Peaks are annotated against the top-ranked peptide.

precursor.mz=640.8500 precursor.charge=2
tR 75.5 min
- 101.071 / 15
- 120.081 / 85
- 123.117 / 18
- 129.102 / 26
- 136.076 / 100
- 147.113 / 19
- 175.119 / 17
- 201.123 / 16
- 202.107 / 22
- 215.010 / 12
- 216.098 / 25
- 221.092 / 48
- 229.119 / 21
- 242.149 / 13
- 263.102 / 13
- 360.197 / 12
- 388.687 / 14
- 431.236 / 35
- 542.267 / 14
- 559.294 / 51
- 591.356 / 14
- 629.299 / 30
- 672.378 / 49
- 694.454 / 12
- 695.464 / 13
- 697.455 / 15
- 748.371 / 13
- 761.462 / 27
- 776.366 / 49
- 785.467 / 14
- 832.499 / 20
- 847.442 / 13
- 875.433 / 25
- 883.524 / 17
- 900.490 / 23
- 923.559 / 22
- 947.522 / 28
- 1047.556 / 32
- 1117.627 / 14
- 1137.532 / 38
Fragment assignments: [(147.113, "y1 +K"), (591.356, "y5"), (761.462, "y7 +GL"), (832.499, "y8 +A"), (947.522, "y9 +D"), (1117.627, "y11 +GL"), (221.092, "b2 +YG"), (129.102, "y1-H2O"), (883.524, "y9-CH4SO"), (242.149, "int AGL"), (136.076, "Y immonium")]
Peptide matches:
#1 YGLDAGLAM(+15.99)IIK (confidence 0.99)
Mods: oxidation on M9 | Intensity explained: 31% | Bond coverage: 7 of 11 | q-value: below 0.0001 | From protein: ribose-phosphate diphosphokinase (Esi_0252_0005, D7FTL1) | Protein's organism: Ectocarpus siliculosus
Probable second peptide in the scan: QRTDQFVFDILQAQGR [z=3] - y1 175.119, y3 360.197, y4 431.236, y5 559.294, b5 629.299, y6 672.378, b6 776.366, y7 785.467, b7 875.433, y8 900.490, y9 1047.556, b9 1137.532

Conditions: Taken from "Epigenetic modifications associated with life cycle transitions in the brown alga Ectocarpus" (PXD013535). Sample: Ectocarpus siliculosus. Sample conditions: strain: Ec32; material: histones from isolated nuclei; extract: acid-extracted histones, SDS-PAGE gel band, protease digest. Proteins were cut into peptides with trypsin. How were the spectra acquired? On Q Exactive HF-X, using HCD.